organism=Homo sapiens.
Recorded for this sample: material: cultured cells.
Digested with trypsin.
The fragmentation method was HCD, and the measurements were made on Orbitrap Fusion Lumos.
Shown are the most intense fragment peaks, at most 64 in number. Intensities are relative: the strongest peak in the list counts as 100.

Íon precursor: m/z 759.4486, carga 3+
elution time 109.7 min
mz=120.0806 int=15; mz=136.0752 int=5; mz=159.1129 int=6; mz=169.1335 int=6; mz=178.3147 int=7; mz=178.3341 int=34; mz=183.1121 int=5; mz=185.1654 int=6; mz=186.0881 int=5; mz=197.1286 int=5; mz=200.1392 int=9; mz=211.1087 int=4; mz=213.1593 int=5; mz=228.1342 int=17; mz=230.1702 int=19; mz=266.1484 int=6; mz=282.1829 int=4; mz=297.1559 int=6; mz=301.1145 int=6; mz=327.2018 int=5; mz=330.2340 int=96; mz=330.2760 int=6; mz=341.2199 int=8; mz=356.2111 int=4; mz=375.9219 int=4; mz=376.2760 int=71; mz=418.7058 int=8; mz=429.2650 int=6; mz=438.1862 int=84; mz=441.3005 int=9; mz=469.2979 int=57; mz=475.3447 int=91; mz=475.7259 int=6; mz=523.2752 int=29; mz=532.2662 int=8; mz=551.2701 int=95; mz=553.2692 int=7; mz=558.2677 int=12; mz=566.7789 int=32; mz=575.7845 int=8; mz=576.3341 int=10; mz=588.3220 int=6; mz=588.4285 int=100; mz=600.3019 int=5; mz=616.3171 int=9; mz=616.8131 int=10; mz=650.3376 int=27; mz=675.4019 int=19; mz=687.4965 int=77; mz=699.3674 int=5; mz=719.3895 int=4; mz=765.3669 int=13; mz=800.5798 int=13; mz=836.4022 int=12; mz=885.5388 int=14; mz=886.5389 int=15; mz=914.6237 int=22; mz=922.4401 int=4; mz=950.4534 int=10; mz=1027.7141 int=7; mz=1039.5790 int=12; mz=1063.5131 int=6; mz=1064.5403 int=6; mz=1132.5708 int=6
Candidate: [+229.1629]-GC[+47.9847]IVDANLSVLNLVIVK[+229.1629] - very likely, 90%
Calculated monoisotopic mass: 2275.3227 Da
Precursor neutral mass: 2275.324 Da
Peak identities:
185.1654 → internal-IV-CO
186.0881 → internal-AN
200.1392 → internal-NL-CO
213.1593 → internal-IV
228.1342 → internal-NL
230.1702 → tag ion
301.1145 → internal-DAN
327.2018 → internal-VLN
341.2199 → internal-LNL
376.2760 → y1
438.1862 → b2
475.3447 → y2
523.2752 → a3
551.2701 → b3
588.4285 → y3
650.3376 → b4
687.4965 → y4
765.3669 → b5
800.5798 → y5
836.4022 → b6
914.6237 → y6
950.4534 → b7
1027.7141 → y7